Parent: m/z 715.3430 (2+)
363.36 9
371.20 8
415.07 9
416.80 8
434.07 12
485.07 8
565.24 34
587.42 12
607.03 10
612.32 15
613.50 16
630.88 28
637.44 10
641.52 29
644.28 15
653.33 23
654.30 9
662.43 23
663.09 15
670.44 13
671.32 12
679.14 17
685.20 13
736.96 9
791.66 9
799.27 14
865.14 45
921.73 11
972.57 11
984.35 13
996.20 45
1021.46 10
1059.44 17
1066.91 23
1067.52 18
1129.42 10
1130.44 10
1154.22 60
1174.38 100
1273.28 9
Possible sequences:
1. [Carbamidomethyl]-VVDLM[Oxidation]AYMASKE, probability 0.90
Modified residues: carbamidomethylation on the N-terminus and oxidation on M5
Formula: C61H100N14O21S2
Theoretical neutral mass: 1428.6629 Da
Precursor error: +6.0 ppm
Share of listed intensity explained: 50%
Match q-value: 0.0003
Neutral mass: 1428.671 Da
Stretches of unproven order: L4-M5, A6-Y7, K11-E12
Assigned peaks: 371.20 b3, 416.80 y4-NH3, 434.07 y4, 565.24 y5, 637.44 y11^2, 799.27 y7, 865.14 b7, 996.20 b8, 1059.44 y9, 1067.52 b9, 1154.22 b10, 1174.38 y10, 1273.28 y11

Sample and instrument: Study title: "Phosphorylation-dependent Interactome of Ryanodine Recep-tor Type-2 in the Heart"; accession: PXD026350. The sample was sourced from Mus musculus. Experimental condition: material: heart ventricle lysate. Digest: trypsin. MS2 spectra: CID, acquired on LTQ Orbitrap Discovery. Fragment m/z values are accurate only to about 0.5.